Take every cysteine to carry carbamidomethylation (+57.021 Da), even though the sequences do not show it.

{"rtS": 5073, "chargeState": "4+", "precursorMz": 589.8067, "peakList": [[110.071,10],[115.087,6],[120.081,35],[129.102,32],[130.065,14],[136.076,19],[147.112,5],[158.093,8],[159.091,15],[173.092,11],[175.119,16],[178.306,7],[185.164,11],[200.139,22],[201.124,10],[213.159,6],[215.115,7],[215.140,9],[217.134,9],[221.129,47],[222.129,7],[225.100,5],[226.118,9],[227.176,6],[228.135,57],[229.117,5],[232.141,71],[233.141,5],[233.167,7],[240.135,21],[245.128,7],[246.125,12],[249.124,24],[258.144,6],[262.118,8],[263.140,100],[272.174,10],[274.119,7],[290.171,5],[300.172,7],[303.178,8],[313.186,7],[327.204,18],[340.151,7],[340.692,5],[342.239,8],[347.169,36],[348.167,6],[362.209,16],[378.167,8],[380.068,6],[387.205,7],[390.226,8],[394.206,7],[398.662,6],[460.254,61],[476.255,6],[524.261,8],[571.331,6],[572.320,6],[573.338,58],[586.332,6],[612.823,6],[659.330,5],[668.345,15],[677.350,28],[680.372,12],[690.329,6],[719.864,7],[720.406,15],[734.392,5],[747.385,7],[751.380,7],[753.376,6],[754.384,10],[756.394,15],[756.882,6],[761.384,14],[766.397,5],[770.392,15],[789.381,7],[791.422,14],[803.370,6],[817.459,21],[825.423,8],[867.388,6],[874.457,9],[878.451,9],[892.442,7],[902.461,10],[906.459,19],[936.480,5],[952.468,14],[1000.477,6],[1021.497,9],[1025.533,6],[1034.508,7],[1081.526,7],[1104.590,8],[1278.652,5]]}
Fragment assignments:
* 110.07 = Imm-H
* 120.08 = Imm-F
* 158.09 = y1-17
* 159.09 = Imm-W
* 175.12 = y1
* 201.12 = internal LD-28
* 215.12 = y2-17
* 217.13 = internal PF-28
* 221.13 = a2
* 225.10 = internal SH
* 227.18 = internal LL
* 229.12 = internal LD
* 232.14 = y2
* 240.14 = internal EK-18
* 245.13 = internal PF
* 249.12 = b2
* 258.14 = internal EK
* 313.19 = internal KPS
* 347.17 = y3
* 378.17 = b3
* 394.21 = b7^2
* 460.25 = y4
* 573.34 = y5
* 612.82 = y10-17^2
* 668.35 = b12-18^2
* 677.35 = b12^2
* 719.86 = y12-18^2
* 720.41 = y6
* 761.38 = b13-18^2
* 770.39 = b13^2
* 817.46 = y7
* 825.42 = y14-17^2
* 892.44 = b15^2
* 1104.59 = y9
Candidates:
1. TFEKPSPIQSHTWPFLLDGR [confident]
PTMs: none; Precursor mass error: -1.5 ppm; Intensity explained: 46%; Backbone bonds with an ion: 12 of 19; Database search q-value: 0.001; Observed mass: 2355.198 Da

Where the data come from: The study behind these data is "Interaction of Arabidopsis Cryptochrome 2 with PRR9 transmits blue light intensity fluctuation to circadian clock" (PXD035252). This one is from Arabidopsis thaliana. Conditions of this sample: genotype: PRR9:PRR9-GFP transgenic; material: seedlings; treatment: blue light 40 µmol m-2 s-1; time: 5 h blue light from ZT0 (ZT5); medium: MS medium with 3% sucrose; extract: GFP-Trap immunoprecipitation of PRR9-GFP, on-bead trypsin digest. Proteins were digested with trypsin. Instrument used: Orbitrap Fusion Lumos. Fragmentation used: HCD.